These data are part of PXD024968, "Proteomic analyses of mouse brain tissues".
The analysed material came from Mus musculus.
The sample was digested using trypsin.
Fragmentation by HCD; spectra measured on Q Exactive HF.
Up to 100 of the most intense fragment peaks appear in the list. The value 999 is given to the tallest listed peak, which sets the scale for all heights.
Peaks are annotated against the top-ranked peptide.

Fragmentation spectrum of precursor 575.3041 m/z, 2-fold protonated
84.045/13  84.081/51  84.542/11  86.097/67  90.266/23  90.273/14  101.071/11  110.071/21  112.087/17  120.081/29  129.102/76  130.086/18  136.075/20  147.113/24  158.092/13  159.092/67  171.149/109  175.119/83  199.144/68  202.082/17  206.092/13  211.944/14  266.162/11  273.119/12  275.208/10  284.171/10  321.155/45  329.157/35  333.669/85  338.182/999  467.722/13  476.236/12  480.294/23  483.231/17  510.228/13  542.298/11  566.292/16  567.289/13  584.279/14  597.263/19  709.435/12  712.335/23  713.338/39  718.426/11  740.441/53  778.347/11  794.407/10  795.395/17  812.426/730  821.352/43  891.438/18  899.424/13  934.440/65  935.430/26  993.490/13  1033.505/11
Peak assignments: 338.182 (y2) | 812.426 (b8) | 171.149 (a2) | 333.669 (y5++) | 175.119 (y1) | 199.144 (b2) | 86.097 (imm L/I) | 934.440 (y8-NH3) | 321.155 (y2-NH3) | 821.352 (y7-NH3) | 329.157 (GDR internal) | 136.075 (imm Y) | 795.395 (b8-NH3) | 112.087 (imm R-NH3) | 158.092 (y1-NH3) | 467.722 (y8-NH3++) | 510.228 (y4) | 476.236 (y8++) | 1033.505 (y9-NH3) | 794.407 (b8-H2O)
Call: VVLGDRGDYR
Confidence in the match: high, 99%
PTMs: none
Chemical formula: C49H80N16O16
Calculated mass: 1148.5938 Da
Error: -0.2 ppm
Intensity explained: 76%
Cleavages seen: 5 of 9
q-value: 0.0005
From protein: Myosin-binding protein C, fast-type (Mybpc2, Q5XKE0)
Residues: 122-131
Likely interfering peptide: RNPDTQWITKPVHK/3 at m/z 573.98, with 147.113 (y1) | 284.171 (y2) | 480.294 (y4) | 483.231 (b4) | 584.279 (b5) | 709.435 (y6) | 712.335 (b6)